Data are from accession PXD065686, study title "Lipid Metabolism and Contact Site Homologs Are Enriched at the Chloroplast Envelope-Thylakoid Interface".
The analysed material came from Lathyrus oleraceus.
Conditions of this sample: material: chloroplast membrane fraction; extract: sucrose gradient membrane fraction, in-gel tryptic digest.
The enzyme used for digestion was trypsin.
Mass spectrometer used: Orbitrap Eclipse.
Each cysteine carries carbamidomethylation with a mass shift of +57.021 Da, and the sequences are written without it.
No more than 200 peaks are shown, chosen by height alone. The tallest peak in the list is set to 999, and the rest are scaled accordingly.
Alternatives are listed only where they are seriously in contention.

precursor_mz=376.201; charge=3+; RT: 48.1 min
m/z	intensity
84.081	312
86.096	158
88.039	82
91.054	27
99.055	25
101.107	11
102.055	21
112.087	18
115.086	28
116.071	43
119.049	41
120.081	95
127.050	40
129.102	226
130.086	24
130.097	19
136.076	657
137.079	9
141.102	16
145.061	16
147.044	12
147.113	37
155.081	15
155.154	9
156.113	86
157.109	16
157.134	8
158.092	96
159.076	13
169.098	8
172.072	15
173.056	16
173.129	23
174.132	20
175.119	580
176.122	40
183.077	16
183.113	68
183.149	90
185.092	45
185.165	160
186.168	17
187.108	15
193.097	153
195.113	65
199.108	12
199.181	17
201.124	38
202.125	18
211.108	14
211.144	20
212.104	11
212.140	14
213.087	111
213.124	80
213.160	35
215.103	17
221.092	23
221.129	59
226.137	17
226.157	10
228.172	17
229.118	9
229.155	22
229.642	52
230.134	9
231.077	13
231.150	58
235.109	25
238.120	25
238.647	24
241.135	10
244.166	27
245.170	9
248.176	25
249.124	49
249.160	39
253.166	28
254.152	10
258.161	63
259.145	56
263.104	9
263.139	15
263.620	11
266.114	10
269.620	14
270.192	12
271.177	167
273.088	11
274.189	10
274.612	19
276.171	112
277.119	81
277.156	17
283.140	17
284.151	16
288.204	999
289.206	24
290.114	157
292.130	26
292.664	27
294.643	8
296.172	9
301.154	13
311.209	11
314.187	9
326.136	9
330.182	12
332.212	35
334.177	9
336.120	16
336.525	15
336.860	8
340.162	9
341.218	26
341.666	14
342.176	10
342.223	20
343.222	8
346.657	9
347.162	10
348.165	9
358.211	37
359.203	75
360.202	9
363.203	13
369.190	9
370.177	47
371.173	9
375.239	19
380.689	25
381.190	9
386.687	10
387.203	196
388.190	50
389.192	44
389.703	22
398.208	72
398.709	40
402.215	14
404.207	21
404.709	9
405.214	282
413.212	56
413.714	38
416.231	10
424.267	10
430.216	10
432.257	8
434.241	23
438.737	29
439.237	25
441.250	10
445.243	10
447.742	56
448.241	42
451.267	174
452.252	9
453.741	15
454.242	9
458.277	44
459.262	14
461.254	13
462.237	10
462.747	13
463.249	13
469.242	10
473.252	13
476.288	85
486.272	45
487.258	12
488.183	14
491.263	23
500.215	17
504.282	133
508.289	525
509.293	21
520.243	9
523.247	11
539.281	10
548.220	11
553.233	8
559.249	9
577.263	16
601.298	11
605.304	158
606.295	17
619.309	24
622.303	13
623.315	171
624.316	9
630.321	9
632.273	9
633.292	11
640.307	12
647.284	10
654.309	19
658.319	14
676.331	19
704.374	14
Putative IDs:
  KFEVDGYLR - 0.99
Modified residues: none | Chemical formula: C52H79N13O15 | Theoretical neutral mass: 1125.5819 Da | Intensity explained: 63% | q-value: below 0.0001 | Residues whose order the peaks leave open: K1-F2
Fragment annotation: 288.204 y2 | 136.076 imm(Y) | 175.119 y1 | 508.289 y4 | 84.081 imm(K-NH3) | 405.214 b3 | 387.203 b3-H2O | 451.267 y3 | 623.315 y5 | 271.177 y2-NH3 | 86.096 imm(L/I) | 605.304 y5-H2O | 193.097 GY-CO internal | 504.282 b4 | 276.171 b2 | 158.092 y1-NH3 | 120.081 imm(F) | 476.288 a4 | 88.039 imm(D) | 277.119 FE internal | 258.161 b2-H2O | 259.145 b2-NH3 | 388.190 b3-NH3 | 249.124 FE-CO internal | 486.272 b4-H2O | 176.122 y1 iso1 | 249.160 YL-CO internal | 201.124 EV-CO internal | 248.176 a2 | 289.206 y2 iso1 | 619.309 b5 | 491.263 y4-NH3 | 221.092 GY internal | 434.241 y3-NH3 | 509.293 y4 iso1 | 102.055 imm(E) | 676.331 b6 | 112.087 imm(R-NH3) | 215.103 VD internal | 606.295 y5-NH3 | 277.156 YL internal | 226.137 y3++ | 336.120 DGY internal | 145.061 DG-CO internal | 157.109 y1-H2O | 173.056 DG internal | 187.108 VD-CO internal | 704.374 y6-H2O | 211.108 EV-H2O internal | 658.319 b6-H2O | 301.154 b5-H2O++ | 487.258 b4-NH3 | 270.192 y2-H2O | 601.298 b5-H2O | 101.107 a1 | 334.177 GYL internal | 624.316 y5 iso1 | 137.079 imm(Y) iso1 | 229.118 EV internal